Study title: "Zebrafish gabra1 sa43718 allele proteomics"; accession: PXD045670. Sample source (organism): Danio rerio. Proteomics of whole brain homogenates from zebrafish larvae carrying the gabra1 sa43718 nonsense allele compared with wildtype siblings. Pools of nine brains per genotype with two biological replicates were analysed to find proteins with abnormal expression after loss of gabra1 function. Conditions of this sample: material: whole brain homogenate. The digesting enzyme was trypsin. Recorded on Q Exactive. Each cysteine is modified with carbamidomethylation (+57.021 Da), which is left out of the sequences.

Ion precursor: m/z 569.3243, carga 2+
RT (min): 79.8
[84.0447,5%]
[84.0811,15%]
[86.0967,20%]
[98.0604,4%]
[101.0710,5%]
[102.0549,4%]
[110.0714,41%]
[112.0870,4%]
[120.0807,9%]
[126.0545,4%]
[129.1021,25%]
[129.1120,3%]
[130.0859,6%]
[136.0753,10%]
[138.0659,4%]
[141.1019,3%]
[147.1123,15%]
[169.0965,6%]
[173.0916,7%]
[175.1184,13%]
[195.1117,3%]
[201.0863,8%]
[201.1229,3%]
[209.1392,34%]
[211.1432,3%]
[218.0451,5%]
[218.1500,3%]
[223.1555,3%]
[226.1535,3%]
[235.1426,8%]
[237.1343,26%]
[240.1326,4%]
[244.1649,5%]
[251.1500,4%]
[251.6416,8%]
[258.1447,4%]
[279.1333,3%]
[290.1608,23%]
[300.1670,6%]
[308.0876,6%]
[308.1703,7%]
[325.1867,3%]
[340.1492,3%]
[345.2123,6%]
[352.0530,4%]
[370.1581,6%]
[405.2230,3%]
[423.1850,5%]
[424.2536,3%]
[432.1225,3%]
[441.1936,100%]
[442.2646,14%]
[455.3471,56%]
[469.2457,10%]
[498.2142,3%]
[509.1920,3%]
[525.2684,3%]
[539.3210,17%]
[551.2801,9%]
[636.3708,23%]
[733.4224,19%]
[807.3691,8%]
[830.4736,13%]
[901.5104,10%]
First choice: HVAPPPPPPTK 0.99
Mods: none | Calculated monoisotopic mass: 1136.6342 Da | Matched intensity: 45% | Bonds covered: 8 of 10 | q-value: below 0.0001 | Protein: ATPase MORC2 (morc2, Q68EG7) | Position in protein: 677-687 | Observed mass: 1136.634 Da | Residues the ladder does not order: H1-V2, P9-T10
What each peak is: 110.0714 imm(H), 209.1392 a2, 237.1343 b2, 129.1021 y1-H2O, 636.3708 y6, 290.1608 b3-H2O, 733.4224 y7, 539.3210 y5, 84.0811 imm(K-NH3), 147.1123 y1, 442.2646 y4, 830.4736 y8, 901.5104 y9, 251.6416 b5++, 308.1703 b3, 300.1670 b6++, 130.0859 y1-NH3, 345.2123 y3, 405.2230 b4, 424.2536 y4-H2O